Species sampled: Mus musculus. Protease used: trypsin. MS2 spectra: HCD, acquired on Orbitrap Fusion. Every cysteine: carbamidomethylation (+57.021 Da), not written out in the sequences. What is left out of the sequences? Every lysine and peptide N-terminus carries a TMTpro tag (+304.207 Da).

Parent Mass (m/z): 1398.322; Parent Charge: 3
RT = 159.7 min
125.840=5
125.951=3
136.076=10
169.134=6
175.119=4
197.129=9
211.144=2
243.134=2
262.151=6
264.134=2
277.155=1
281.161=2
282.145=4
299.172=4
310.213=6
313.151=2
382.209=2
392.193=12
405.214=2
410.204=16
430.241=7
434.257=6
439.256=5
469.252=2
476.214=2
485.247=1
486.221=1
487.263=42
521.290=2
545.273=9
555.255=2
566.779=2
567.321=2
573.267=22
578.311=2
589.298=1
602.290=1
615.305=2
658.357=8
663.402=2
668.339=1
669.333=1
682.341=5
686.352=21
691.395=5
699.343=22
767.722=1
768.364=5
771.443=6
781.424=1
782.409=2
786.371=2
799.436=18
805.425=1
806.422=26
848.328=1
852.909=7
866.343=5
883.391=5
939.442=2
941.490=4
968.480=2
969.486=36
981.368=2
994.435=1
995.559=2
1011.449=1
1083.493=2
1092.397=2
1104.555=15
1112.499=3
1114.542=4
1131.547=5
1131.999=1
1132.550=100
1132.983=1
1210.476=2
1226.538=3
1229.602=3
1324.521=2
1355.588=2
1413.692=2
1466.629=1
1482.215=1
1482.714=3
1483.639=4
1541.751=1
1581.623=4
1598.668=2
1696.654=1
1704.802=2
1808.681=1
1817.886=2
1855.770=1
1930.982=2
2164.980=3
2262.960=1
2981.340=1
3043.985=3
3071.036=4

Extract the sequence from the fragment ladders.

The neutral mass calculated from the precursor m/z 1398.322 and charge 3+ is 4191.944 Da.

y series read C-terminus first; origin at water plus a proton (19.018):
y1 175.119: +156.101 = R
y2 262.151: +87.032 = S
y4 430.241: +168.090 = possibly A + P
y5 487.263: +57.022 = G
y6 602.290: +115.027 = D
y7 699.343: +97.053 = P
y8 866.343: +167.000 = S(+79.97)
y9 981.368: +115.025 = D
y11 1210.476: +229.108 = possibly Q + T
y12 1324.521: +114.045 = N
y? 1581.623: +257.102 = possibly A + W, or C(+57.02) + P, or E + Q
y? 1696.654: +115.031 = D
y? 2262.960: +566.306 = an unread stretch
Between the last y ion and the whole peptide (MH+): 1929.99 = an unread stretch

Beginning at a proton (1.007), read the b ions from the N-terminus:
b1 434.257: +433.250 = E with the terminal +304.21
b2 521.290: +87.033 = S
b3 578.311: +57.021 = G
b4 691.395: +113.084 = L/I
b5 806.422: +115.027 = D
b6 969.486: +163.064 = Y
b7 1132.550: +163.064 = Y
b8 1229.602: +97.052 = P
b10 1413.692: +184.090 = possibly P + S
b11 1541.751: +128.059 = Q
b12 1704.802: +163.051 = Y
b13 1817.886: +113.084 = L/I
b14 1930.982: +113.096 = L/I

Combined: ESGLDYYP(184.090 Da)QYLL(566.306 Da)D(257.102 Da)N(229.108 Da)DS(+79.97)PDG(168.090 Da)SR. These steps give only the mass of each gap. Leu and Ile weigh the same, so both are written L.

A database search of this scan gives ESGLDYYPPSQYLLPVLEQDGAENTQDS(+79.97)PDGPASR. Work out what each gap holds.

184.090 = PS (calculated 184.085)
566.306 = PVLEQ (calculated 566.306)
257.102 = GAE (calculated 257.101)
229.108 = TQ (calculated 229.106)
168.090 = PA (calculated 168.090)
Calculated mass 4191.912 Da; observed 4191.944 Da.

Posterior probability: 0.99
Fragment ions: imm(Y) = 136.076, internal PV-CO = 169.134, y1 = 175.119, internal PV = 197.129, internal LP = 211.144, internal LE = 243.134, y2 = 262.151, internal PPS-H2O = 264.134, internal YL = 277.155, internal PPS = 282.145, internal LPV = 310.213, internal PSQ = 313.151, internal QYL = 405.214, internal PPSQ = 410.204, y4 = 430.241, b1 = 434.257, internal PVLE = 439.256, y5-H2O = 469.252, internal PSQY = 476.214, internal LEQD = 486.221, y5 = 487.263, b2 = 521.290, internal PPSQY = 573.267, b3 = 578.311, internal PSQYL = 589.298, y6 = 602.290, a4 = 663.402, internal PVLEQD = 682.341, internal PPSQYL = 686.352, b4 = 691.395, y7 = 699.343, y8-H3PO4 = 768.364, b5 = 806.422, y8-H2O = 848.328, y8 = 866.343, y9-H3PO4 = 883.391, a6 = 941.490, b6 = 969.486, y9 = 981.368, y10-H3PO4 = 1011.449, y10-NH3 = 1092.397, a7 = 1104.555, y11-H3PO4 = 1112.499, b7-H2O = 1114.542, b7 = 1132.550, y11 = 1210.476, y12-H3PO4 = 1226.538, b8 = 1229.602, y12 = 1324.521, y13-H3PO4 = 1355.588, b10 = 1413.692, y28-H3PO4++ = 1482.215, y28-H3PO4++ 13C = 1482.714, y15-H3PO4 = 1483.639, b11 = 1541.751, y15 = 1581.623, y16-H3PO4 = 1598.668, y16 = 1696.654, b12 = 1704.802, b13 = 1817.886, y18-H3PO4 = 1855.770, b14 = 1930.982, y21-H3PO4 = 2164.980, y21 = 2262.960